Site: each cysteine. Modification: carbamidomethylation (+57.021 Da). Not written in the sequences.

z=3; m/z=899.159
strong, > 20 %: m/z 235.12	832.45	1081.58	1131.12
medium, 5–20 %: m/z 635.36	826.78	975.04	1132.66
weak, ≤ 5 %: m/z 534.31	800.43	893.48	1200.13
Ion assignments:
1132.66  y11
635.36  y12(2+)
975.04  y19(2+)
1081.58  y21(2+)
1131.12  y22(2+)
832.45  y24(3+)
534.31  b5
893.48  precursor-NH3(3+)
Sequence: SLPHVNVGTIGHVDHGKTTLTAALTR, possible
Neutral mass: 2694.455 Da

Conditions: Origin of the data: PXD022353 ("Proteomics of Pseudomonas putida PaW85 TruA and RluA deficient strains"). Source organism: Pseudomonas putida KT2440. Experimental condition: strain: PaW85 (KT2440 isogenic); material: whole cells; genotype: wild type; medium: M9 glucose + casamino acids; time: mid-log phase. Protease: trypsin. The peptides were measured on LTQ Orbitrap XL.